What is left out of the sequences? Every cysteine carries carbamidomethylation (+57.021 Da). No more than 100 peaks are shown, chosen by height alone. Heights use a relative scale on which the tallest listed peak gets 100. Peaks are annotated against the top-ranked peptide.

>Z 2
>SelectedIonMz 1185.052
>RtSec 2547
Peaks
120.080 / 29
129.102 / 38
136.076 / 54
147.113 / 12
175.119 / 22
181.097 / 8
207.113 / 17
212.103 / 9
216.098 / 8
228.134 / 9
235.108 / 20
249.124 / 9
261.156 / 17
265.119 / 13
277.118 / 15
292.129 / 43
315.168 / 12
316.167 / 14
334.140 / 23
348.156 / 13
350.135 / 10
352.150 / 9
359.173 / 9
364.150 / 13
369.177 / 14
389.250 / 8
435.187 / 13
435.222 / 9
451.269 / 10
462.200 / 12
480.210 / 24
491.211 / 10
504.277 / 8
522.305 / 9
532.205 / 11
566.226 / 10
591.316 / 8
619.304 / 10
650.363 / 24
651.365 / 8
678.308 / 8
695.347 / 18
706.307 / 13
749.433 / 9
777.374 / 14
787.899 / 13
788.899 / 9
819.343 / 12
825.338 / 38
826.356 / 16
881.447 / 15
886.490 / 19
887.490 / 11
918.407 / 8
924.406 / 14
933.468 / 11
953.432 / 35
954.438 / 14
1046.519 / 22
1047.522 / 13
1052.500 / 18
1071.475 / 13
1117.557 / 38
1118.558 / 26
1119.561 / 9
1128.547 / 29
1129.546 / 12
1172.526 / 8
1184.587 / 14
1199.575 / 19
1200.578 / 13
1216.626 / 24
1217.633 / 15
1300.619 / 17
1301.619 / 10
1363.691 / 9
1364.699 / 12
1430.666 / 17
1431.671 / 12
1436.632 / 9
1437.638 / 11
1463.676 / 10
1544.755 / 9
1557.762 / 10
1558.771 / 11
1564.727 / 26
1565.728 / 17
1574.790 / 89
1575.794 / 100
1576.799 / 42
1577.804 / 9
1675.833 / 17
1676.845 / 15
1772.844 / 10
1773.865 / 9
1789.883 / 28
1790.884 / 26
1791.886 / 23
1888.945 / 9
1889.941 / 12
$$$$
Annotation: 147.113: y1, 435.222: y4, 819.343: y7, 918.407: y8, 1128.547: y10, 1430.666: y13, 235.108: b2, 826.356: b7, 129.102: y1-H2O, 566.226: b5-H2O, 207.113: a2, 120.080: Imm-F, 136.076: Imm-Y, 1129.546: y10 M+1, 1431.671: y13 M+1
First choice: SFYDALEISSQPIVCSHSNSK, 99%
Modifications: only the fixed ones; Chemical formula: C102H157N27O36S; Monoisotopic mass: 2368.1005 Da; Intensity explained: 17%; Backbone bonds with an ion: 8 of 20; Neutral mass: 2368.089 Da
Likely interfering peptide: STYQVNTPNFVACHVQAYLR/2 at m/z 1184.58, with 175.119: y1, 352.150: b3, 451.269: y3, 480.210: b4, 522.305: y4, 650.363: y5, 749.433: y6, 886.490: y7, 1046.519: y8, 1117.557: y9, 1216.626: y10, 1363.691: y11, 1574.790: y13, 1675.833: y14, 1789.883: y15, 1888.945: y16

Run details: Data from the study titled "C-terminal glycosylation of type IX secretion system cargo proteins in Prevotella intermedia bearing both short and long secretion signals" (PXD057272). Source species: Prevotella intermedia ATCC 25611 = DSM 20706. Digestion was done with trypsin. Spectrometer: Orbitrap Fusion Lumos.